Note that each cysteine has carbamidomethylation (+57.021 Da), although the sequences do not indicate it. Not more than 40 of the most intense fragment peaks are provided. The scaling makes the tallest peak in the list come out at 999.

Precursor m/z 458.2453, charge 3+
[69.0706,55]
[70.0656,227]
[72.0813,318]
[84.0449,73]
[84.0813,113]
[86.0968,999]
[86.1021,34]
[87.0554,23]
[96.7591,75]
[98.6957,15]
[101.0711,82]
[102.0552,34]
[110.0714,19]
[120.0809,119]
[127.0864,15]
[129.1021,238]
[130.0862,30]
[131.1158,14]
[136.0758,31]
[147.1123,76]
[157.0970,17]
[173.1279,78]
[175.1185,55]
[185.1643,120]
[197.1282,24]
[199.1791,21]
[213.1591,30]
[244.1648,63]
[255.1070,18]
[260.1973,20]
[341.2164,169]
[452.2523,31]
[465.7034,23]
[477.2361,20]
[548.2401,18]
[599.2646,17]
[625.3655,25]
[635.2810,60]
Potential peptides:
1. DRFESIGVQPPK | near certain
Modifications: none
Molecular formula: C61H97N17O19
Error: -0.4 ppm
Protein: AAA+ ATPase domain-containing protein (TRIADDRAFT_49668, B3RLD8)
Residues: 175-186
Precursor neutral mass: 1371.714 Da
Order not fixed by the main ion series: D1-E4, G7-Q9
Fragment ions: 86.10: immonium L/I; 72.08: immonium V; 129.10: y1-H2O; 70.07: immonium P; 341.22: y3; 120.08: immonium F; 84.08: immonium K-NH3; 101.07: immonium Q; 147.11: y1; 84.04: immonium E-H2O; 244.16: y2; 635.28: b5; 102.06: immonium E; 452.25: y4-NH3; 130.09: y1-NH3; 625.37: y6; 477.24: internal FESI; 548.24: b4; 255.11: b2-NH3; 157.10: internal GV

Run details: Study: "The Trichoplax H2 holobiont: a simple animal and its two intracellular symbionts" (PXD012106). Species of origin: Trichoplax sp. H2. Sample conditions: material: whole animals. For digestion, trypsin was used. Peptides were fragmented with HCD and the spectra were recorded on Q Exactive.